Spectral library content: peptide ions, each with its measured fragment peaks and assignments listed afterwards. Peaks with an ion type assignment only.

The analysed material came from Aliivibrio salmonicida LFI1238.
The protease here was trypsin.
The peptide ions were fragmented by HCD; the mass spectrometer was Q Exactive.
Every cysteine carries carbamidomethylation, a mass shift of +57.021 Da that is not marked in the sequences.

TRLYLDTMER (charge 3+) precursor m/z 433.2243
[102.055] 12 = Imm-E
[104.053] 20 = Imm-M
[112.087] 11 = Imm-R-NH3
[136.076] 97 = Imm-Y
[158.092] 9 = y1-NH3
[175.119] 77 = y1
[189.087] 8 = int. DT-CO
[201.123] 7 = int. LD-CO
[205.100] 8 = int. TM-CO
[217.082] 8 = int. DT
[229.118] 11 = int. LD
[233.095] 6 = int. TM
[241.129] 27 = b2-NH3
[258.156] 30 = b2
[287.135] 9 = y2-NH3
[304.161] 45 = y2
[343.245] 11 = a3
[371.240] 36 = b3
[435.201] 43 = y3
[506.308] 36 = a4
[534.303] 100 = b4
[536.249] 45 = y4
[619.391] 10 = a5
[633.266] 27 = y5-H2O
[647.387] 13 = b5
[651.276] 39 = y5
[762.414] 17 = b6
How sure: 0.99

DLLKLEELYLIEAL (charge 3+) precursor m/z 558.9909
[132.102] 88 = y1
[136.076] 100 = Imm-Y
[173.092] 3 = int. EA-CO
[183.076] 5 = int. EA-H2O
[199.180] 25 = int. LL-CO
[201.087] 4 = int. EA
[201.123] 48 = a2
[203.139] 40 = y2
[215.139] 18 = int. LE-CO
[227.175] 13 = int. LL
[229.118] 23 = b2
[242.186] 4 = int. LK
[243.134] 28 = int. LE
[249.159] 4 = int. LY-CO
[277.154] 16 = int. LY
[314.171] 11 = y3-H2O
[342.202] 6 = b3
[356.218] 4 = int. LIE
[372.176] 5 = int. LEE
[390.239] 3 = int. LYL
[427.254] 3 = y4-H2O
[477.778] 4 = b8++
[478.280] 4 = b8++ 13C
[519.280] 4 = int. ELYL
[583.381] 6 = b5
[841.466] 14 = b7
[954.550] 36 = b8
[1117.612] 28 = b9
[1230.698] 12 = b10
How sure: 0.99

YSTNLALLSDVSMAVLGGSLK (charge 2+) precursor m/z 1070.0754
[147.113] 21 = y1
[171.113] 13 = int. AV
[183.113] 16 = int. LS-H2O
[185.128] 16 = int. LA
[201.123] 17 = int. LS
[216.098] 24 = int. TN
[251.102] 16 = b2
[260.196] 13 = y2
[299.171] 26 = int. NLA
[303.130] 16 = int. STN
[329.182] 19 = int. TNL
[334.139] 15 = b3-H2O
[404.250] 16 = y4
[416.215] 17 = int. STNL
[461.272] 61 = y5
[551.282] 11 = a5
[574.356] 58 = y6
[579.277] 20 = b5
[633.287] 12 = b6-NH3
[650.314] 14 = b6
[673.424] 23 = y7
[744.461] 24 = y8
[763.399] 14 = b7
[875.501] 16 = y9
[962.534] 41 = y10
[1061.604] 26 = y11
[1176.632] 29 = y12
[1263.663] 100 = y13
[1376.748] 75 = y14
[1489.830] 51 = y15
[1560.867] 51 = y16
How sure: 0.99

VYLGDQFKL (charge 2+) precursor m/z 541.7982
[84.045] 9 = Imm-Q-NH3
[84.081] 11 = Imm-K-NH3
[86.097] 98 = Imm-L/I
[88.040] 2 = Imm-D
[101.071] 15 = Imm-Q
[120.081] 32 = Imm-F
[136.076] 100 = Imm-Y
[143.118] 5 = int. LG-CO
[171.113] 3 = int. LG
[235.144] 63 = a2
[244.093] 4 = int. DQ
[249.160] 14 = int. YL-CO
[260.197] 9 = y2
[263.139] 24 = b2
[276.171] 6 = int. FK
[277.155] 3 = int. YL
[286.140] 4 = int. LGD
[301.114] 7 = int. GDQ
[358.208] 6 = b3-H2O
[407.265] 5 = y3
[414.198] 4 = int. LGDQ
[448.182] 3 = int. GDQF
[707.371] 8 = y6
[820.457] 8 = y7
How sure: 0.98

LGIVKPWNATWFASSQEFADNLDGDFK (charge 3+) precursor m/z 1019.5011
[216.098] 24 = int. SQ
[219.113] 19 = int. FA
[228.171] 29 = int. VK
[256.144] 13 = int. PW-CO
[258.109] 19 = int. QE
[260.139] 10 = int. TW-CO
[270.181] 12 = int. GIV
[284.139] 27 = int. PW
[284.197] 87 = b3
[288.082] 10 = int. DGD
[288.134] 26 = int. TW
[294.181] 96 = y2
[301.114] 10 = int. ADN
[306.145] 11 = int. FAS
[306.160] 18 = int. WF-CO
[334.156] 16 = int. WF
[345.140] 16 = int. SQE
[355.270] 32 = a4
[383.265] 37 = b4
[398.182] 31 = int. PWN
[409.208] 12 = y3
[432.172] 14 = int. SSQE
[466.230] 96 = y4
[469.220] 30 = int. PWNA
[511.361] 14 = b5
[531.810] 9 = b10-H2O++
[532.311] 10 = b10-H2O++ 13C
[570.267] 14 = int. PWNAT
[581.257] 74 = y5
[624.849] 38 = b11-H2O++
[694.342] 33 = y6
[756.342] 11 = int. PWNATW
[794.491] 11 = b7
[808.383] 66 = y7
[908.534] 10 = b8
[923.410] 68 = y8
[979.574] 22 = b9
[994.448] 85 = y9
[1062.612] 38 = b10-H2O
[1080.621] 60 = b10
[1141.517] 100 = y10
[1252.547] 16 = y11-H2O
[1266.701] 34 = b11
[1270.560] 53 = y11
[1381.590] 28 = y12-NH3
[1398.621] 12 = y12
[1413.765] 12 = b12
[1484.807] 11 = b13
[1485.647] 22 = y13
[1572.680] 32 = y14
[1643.710] 20 = y15
How sure: 0.99